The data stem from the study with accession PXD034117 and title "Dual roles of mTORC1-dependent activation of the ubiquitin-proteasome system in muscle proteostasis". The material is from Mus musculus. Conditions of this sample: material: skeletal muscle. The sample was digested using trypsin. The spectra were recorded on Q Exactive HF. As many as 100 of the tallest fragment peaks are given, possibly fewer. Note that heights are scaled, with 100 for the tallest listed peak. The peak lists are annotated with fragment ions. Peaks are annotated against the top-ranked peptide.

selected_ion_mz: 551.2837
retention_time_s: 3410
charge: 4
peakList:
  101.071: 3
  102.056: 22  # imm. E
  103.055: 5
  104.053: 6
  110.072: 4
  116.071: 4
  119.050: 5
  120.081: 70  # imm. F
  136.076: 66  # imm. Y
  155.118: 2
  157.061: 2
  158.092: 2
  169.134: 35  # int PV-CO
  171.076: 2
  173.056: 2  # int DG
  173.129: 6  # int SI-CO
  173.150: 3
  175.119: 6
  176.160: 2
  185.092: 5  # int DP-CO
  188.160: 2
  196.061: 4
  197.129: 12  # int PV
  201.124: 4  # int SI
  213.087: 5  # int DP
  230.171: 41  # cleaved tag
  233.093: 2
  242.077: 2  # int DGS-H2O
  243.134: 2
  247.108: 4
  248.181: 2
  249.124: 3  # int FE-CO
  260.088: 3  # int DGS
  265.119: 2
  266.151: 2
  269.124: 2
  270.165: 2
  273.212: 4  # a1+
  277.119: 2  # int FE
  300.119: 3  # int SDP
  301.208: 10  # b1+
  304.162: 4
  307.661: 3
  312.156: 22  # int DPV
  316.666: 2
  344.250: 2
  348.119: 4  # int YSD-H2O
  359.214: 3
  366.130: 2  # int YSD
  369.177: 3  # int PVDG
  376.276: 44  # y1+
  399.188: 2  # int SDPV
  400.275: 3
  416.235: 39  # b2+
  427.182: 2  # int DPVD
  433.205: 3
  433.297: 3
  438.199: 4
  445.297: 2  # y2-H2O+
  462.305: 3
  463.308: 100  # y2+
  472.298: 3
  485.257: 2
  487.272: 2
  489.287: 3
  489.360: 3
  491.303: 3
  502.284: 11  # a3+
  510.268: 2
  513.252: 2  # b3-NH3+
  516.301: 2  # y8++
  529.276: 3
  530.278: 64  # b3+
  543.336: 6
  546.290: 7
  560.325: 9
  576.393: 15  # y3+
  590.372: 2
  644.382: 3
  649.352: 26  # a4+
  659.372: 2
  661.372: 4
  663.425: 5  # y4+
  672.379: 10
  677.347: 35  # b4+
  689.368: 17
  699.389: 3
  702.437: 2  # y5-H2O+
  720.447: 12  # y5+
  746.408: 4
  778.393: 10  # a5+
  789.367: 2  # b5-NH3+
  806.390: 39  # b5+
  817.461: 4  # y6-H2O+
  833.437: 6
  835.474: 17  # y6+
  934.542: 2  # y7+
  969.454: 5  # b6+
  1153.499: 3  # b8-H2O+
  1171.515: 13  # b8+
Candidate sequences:
1) [+229.1629]-ADNFEYSDPVDGSISK[+229.1629] 0.99
Modified residues: a TMT 6/10/11-plex tag on the N-terminus and a TMT 6/10/11-plex tag on K16; Backbone bonds with an ion: 14 of 15; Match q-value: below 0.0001; Source protein: Phosphoglucomutase-1 (Pgm1, Q9D0F9); Position in protein: 471-486; Protein's organism: Mus musculus; Neutral mass: 2201.106 Da; Order not fixed by the main ion series: S7-D8